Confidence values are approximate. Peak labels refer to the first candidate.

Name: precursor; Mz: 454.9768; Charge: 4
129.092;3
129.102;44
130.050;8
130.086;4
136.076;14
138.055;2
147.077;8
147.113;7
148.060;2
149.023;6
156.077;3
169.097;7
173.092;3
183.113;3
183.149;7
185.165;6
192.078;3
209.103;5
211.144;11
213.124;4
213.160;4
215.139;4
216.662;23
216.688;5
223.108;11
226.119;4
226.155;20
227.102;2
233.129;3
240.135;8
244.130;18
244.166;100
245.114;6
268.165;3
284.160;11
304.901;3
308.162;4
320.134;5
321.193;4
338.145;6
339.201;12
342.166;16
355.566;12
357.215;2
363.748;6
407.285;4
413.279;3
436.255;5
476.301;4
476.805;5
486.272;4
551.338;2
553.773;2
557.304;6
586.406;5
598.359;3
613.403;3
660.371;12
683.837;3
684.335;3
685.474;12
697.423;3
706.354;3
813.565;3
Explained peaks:
  147.077 y1
  244.130 y2
  486.272 y4
  557.304 y5
  553.773 y9++
  683.837 y11++
  226.119 b4++
  130.050 y1-NH3
  227.102 y2-NH3
  215.139 a2
  136.076 immonium Y
  684.335 y11++ isotope
Sequence: IEAHPYKEEYANKPQ
Confidence in the match: high, 90%
Molecular formula: C82H121N21O26
Calculated monoisotopic mass: 1815.8792 Da
Backbone bonds with an ion: 6 of 14
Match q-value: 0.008
Stretches of unproven order: I1-H4, P5-Y6, K7-Y10, N12-K13

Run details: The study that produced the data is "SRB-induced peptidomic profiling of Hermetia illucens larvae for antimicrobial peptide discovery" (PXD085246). organism=Hermetia illucens. The study looks for antimicrobial peptides that black soldier fly larvae make when challenged with the sulfate-reducing bacterium Desulfovibrio vulgaris. Fifth-instar larvae injected with D. vulgaris were compared with untreated control larvae by peptidomics, and upregulated peptides were screened as antimicrobial candidates. Sample details: material: whole larvae; time: fifth-instar larvae, 24 h after challenge; treatment: untreated control; extract: 8 M urea lysate, ultrafiltration filtrate (peptides). No protease was added before measurement. For these measurements the instrument was Q Exactive HF-X and fragmentation was done by HCD.